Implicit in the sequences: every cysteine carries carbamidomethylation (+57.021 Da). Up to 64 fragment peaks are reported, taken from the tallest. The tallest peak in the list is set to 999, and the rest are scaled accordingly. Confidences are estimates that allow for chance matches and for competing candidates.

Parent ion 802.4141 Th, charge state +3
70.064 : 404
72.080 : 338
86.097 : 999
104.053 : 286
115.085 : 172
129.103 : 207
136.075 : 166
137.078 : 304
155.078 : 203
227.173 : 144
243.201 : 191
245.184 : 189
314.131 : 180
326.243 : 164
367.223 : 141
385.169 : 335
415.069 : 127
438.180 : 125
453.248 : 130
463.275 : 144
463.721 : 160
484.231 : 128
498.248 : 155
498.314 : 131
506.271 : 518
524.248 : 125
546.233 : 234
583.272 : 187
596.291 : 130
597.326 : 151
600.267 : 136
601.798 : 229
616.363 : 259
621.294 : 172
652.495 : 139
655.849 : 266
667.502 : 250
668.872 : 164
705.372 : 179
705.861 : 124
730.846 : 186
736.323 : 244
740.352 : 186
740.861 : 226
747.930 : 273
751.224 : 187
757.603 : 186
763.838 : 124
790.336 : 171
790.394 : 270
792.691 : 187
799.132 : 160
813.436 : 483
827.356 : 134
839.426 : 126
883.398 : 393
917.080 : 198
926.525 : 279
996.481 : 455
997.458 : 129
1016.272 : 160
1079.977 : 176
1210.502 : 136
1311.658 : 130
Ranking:
1. KDEDLLVLPTDAVLFDDPSFR: very likely
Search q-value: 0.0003
From protein: L-ascorbate peroxidase (L484_013363, W9QYX9)
Residues: 290-310
Ions assigned: 70.064 [P immonium] | 72.080 [V immonium] | 86.097 [L/I immonium] | 326.243 [int. LLV] | 385.169 [int. PTDA] | 506.271 [y4] | 583.272 [b5-H2O] | 597.326 [int. PTDAVL] | 621.294 [y5] | 655.849 [b12++] | 705.372 [b13++] | 736.323 [y6] | 740.352 [y13++] | 740.861 [y13++ isotope] | 813.436 [b7] | 883.398 [y7] | 926.525 [b8] | 996.481 [y8]

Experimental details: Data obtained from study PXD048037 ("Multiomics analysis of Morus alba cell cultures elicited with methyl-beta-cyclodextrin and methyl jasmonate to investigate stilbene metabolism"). The sample comes from Morus alba. Recorded for this sample: material: suspension culture cells; extract: total protein, phenol extraction, tryptic digest; treatment: control (unelicited); time: 72 h. For digestion, trypsin was used. MS/MS on 6550 iFunnel Q-TOF LC/MS, fragmentation by CID.